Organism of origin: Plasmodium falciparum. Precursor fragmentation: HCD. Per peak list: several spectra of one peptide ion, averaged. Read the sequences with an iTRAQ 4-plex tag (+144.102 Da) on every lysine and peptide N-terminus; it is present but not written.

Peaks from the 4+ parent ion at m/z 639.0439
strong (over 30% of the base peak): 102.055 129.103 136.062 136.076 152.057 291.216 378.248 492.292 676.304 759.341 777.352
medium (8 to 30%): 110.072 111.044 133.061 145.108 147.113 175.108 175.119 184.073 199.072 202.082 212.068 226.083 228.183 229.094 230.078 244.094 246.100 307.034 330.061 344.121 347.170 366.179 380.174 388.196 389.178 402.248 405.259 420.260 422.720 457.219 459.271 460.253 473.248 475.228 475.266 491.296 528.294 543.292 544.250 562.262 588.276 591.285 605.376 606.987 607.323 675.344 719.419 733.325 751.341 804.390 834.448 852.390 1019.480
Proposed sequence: ENSSNTIENNDNNEDNLNSK
Match confidence: 0.99
Chemical formula: C94[13C]6H161N31[15N]2O45
Monoisotopic mass: 2552.1466 Da
Matched intensity: 53%
Bonds covered: 12 of 19
Matched peaks: 291.216 is y1 | 378.248 is y2 | 492.292 is y3 | 605.376 is y4 | 719.419 is y5 | 834.448 is y6 | 388.196 is b2 | 475.228 is b3 | 562.262 is b4 | 676.304 is b5 | 777.352 is b6 | 1019.480 is b8 | 475.266 is y3-NH3 | 473.248 is y7-H2O²⁺ | 457.219 is b3-H2O | 544.250 is b4-H2O | 759.341 is b6-H2O | 184.073 is internal-NS-H2O | 202.082 is internal-NS | 226.083 is internal-EN-H2O | 229.094 is internal-NN | 230.078 is internal-ND | 244.094 is internal-EN | 344.121 is internal-NND | 102.055 is imm. E | 145.108 is cleaved tag